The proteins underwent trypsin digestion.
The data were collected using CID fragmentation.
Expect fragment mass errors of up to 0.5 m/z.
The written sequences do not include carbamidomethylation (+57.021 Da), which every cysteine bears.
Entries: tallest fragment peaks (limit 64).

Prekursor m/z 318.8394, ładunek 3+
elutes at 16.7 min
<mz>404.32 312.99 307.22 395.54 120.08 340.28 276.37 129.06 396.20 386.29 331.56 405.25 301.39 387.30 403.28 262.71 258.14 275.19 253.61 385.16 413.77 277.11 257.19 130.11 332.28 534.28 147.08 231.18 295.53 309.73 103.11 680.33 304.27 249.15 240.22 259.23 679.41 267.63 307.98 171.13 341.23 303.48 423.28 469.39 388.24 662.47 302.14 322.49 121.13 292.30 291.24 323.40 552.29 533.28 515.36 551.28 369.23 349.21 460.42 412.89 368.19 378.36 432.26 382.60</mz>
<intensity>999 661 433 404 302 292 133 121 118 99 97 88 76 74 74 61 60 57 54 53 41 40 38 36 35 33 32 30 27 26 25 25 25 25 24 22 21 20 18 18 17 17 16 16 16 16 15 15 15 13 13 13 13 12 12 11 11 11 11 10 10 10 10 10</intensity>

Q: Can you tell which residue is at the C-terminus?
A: Lysine (K).

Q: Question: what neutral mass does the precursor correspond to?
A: Computed: 953.496 Da. Method: (m/z − 1.00728) × 3.

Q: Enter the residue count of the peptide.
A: Residue count: 7.

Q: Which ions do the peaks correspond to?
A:
147.08,y1 +K
275.19,y2 +Q
403.28,y3 +Q
679.41,y5 +FE
340.28,y5^2+
404.32,y6^2+ +K
276.37,b2 +FK
680.33,b5 +FEQ
129.06,y1-18
257.19,y2-18
386.29,y3-17
534.28,b4-18
312.99,p-18^3+
120.08,Imm-F

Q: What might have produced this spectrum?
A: FKFEQQK [95%]

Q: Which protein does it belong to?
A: Translation initiation factor IF-3 (infC, A6QHL4), residues 69 to 75.

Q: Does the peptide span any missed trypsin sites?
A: Missed sites: 1, after K2.

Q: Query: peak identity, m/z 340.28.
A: m/z 340.28 is y5^2+: the last 5 residues (FEQQK), charge 2+.

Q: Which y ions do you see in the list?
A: y1, y2, y3, y5 and y6.